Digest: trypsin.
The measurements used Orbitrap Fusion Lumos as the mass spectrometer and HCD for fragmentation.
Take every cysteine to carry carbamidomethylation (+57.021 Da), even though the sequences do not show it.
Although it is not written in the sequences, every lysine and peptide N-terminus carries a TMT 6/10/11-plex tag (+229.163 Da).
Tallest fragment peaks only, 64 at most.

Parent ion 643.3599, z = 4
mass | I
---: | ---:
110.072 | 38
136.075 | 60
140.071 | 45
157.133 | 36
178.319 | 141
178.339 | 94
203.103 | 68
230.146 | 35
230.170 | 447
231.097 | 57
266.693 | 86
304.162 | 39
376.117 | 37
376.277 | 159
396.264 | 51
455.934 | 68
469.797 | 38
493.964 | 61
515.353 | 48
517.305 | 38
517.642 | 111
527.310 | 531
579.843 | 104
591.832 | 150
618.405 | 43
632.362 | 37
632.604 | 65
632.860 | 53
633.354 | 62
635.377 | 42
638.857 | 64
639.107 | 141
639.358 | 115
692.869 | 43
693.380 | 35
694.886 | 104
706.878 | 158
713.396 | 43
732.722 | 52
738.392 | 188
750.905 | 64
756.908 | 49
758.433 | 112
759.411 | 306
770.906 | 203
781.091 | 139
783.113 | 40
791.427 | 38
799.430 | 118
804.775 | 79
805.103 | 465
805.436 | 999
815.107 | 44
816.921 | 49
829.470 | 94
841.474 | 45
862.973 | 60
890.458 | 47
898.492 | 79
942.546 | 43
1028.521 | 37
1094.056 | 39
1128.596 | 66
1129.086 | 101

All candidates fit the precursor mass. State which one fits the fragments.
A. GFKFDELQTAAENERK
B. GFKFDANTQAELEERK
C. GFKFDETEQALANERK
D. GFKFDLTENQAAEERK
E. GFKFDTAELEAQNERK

C fits best.

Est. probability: 99%
Marked peaks: cleaved tag 230.17, y2²⁺ 266.69, y1 376.28, b3²⁺ 396.26, b4²⁺ 469.80, y2-NH3 515.35, b5²⁺ 527.31, y8²⁺ 579.84, b6²⁺ 591.83, b7-H2O²⁺ 633.35, prec-H2O⁴⁺ 638.86, prec-NH3⁴⁺ 639.11, prec-NH3⁴⁺ iso1 639.36, y10²⁺ 694.89, b8²⁺ 706.88, y4-NH3 758.43, y11²⁺ 759.41, b9²⁺ 770.91, y12²⁺ 816.92, y5-NH3 829.47, b11²⁺ 862.97, y13²⁺ 890.46, b12²⁺ 898.49